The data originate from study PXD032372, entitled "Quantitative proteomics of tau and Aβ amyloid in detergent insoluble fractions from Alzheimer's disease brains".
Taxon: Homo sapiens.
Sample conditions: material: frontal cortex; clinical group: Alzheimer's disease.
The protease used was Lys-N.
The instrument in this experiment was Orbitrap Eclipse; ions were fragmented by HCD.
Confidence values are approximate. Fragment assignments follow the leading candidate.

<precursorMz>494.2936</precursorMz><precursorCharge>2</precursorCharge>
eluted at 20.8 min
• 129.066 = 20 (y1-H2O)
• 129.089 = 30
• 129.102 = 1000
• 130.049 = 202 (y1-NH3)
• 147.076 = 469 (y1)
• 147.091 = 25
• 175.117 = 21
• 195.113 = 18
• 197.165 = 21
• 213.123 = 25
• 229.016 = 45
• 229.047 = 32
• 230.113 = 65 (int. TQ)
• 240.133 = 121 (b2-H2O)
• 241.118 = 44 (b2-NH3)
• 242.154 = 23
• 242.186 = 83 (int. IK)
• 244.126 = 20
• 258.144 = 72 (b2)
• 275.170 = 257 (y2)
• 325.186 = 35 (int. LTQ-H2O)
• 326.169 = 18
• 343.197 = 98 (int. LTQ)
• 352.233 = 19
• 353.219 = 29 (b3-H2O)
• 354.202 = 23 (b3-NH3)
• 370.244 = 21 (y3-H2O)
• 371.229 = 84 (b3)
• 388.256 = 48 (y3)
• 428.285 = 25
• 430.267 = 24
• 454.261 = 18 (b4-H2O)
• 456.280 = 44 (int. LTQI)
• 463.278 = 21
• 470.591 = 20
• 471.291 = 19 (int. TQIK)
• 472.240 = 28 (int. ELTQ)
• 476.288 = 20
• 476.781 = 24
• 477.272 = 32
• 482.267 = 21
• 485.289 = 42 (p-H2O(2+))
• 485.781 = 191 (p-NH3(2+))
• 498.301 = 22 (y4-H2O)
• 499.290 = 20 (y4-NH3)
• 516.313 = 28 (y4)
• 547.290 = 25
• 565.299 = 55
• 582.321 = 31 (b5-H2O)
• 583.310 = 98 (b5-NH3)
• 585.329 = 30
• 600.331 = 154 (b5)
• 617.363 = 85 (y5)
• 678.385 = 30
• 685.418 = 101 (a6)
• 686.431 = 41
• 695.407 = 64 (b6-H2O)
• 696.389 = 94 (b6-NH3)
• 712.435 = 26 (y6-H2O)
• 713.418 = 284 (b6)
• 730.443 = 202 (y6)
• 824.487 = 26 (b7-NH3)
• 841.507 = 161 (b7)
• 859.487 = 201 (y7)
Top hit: KELTQIKQ
Reliability: very strong
Precursor mass error: -3.4 ppm | Matched intensity: 68% | From protein: Heterogeneous nuclear ribonucleoproteins C1/C2 (HNRNPC, P07910) | Residues: 198-205 | Order not fixed by the main ion series: none